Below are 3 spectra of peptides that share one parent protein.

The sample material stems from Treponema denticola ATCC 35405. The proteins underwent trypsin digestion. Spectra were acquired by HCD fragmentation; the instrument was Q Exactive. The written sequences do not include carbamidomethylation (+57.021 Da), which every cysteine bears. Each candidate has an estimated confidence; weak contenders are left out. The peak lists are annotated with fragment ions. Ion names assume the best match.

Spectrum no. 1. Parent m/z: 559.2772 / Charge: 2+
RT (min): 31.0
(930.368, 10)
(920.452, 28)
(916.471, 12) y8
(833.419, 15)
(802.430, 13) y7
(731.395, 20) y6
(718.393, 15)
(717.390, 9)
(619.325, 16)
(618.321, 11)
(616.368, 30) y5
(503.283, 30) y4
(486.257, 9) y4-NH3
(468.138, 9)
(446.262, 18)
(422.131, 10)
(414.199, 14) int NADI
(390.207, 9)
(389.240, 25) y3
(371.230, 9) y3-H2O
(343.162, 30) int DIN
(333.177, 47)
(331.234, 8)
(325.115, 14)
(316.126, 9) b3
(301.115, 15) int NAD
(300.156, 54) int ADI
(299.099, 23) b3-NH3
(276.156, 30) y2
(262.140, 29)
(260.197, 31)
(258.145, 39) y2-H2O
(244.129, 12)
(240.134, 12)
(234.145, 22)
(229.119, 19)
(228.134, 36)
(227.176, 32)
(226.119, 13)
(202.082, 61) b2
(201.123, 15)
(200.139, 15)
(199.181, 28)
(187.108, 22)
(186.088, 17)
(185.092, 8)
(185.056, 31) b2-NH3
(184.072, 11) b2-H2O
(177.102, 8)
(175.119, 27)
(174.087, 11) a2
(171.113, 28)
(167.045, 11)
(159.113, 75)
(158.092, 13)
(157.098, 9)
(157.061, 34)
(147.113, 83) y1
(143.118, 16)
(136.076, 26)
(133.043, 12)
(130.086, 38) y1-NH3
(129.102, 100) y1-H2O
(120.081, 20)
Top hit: SNNADINIEK
How sure: 99%

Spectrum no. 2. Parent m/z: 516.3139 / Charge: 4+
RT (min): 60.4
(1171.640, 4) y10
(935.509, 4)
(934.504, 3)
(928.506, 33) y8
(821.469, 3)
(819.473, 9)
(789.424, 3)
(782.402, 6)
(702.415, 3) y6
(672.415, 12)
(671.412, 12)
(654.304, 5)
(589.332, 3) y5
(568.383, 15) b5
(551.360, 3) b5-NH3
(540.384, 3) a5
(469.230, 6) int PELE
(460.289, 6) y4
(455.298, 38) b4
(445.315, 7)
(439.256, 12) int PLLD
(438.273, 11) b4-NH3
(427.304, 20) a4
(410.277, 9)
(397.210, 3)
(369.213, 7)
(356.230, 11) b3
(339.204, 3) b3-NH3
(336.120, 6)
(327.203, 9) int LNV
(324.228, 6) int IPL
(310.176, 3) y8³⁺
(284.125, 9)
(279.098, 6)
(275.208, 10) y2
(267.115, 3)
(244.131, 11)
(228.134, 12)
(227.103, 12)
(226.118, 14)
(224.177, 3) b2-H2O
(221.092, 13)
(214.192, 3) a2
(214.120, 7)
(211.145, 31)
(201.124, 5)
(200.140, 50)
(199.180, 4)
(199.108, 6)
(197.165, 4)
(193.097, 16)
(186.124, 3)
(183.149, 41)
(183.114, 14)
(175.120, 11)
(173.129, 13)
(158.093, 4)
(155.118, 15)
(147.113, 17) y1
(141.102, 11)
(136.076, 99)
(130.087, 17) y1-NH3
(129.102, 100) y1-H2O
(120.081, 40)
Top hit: KLNVIPLLDKPELENAKK
How sure: 99%

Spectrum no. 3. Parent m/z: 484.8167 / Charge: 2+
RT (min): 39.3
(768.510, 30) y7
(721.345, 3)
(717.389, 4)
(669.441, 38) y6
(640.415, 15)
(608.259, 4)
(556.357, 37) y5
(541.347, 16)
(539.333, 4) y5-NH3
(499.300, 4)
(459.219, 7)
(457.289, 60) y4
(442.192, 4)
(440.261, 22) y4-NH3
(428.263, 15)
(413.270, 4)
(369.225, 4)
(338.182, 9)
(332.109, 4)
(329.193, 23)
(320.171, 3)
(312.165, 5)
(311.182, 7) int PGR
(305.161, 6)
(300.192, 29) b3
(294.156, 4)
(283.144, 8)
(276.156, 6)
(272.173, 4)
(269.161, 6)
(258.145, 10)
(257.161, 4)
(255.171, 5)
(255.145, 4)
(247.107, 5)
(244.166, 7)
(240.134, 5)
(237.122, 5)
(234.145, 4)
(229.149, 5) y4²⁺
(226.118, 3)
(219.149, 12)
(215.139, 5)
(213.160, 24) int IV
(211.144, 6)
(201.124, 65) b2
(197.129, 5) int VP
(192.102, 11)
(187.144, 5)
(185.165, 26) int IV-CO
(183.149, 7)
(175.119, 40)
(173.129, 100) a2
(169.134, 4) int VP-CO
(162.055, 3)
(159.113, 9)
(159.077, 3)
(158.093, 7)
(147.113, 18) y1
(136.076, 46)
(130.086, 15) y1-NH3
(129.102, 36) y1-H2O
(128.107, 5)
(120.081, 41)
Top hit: SIVIVPGRK
How sure: 99%

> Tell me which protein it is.
FecR protein domain-containing protein (TDE_1985, Q73L80).

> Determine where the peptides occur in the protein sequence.
SNNADINIEK (148-157), KLNVIPLLDKPELENAKK (590-607), SIVIVPGRK (608-616).

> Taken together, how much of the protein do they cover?
Of 924 residues, they cover 37 (4%).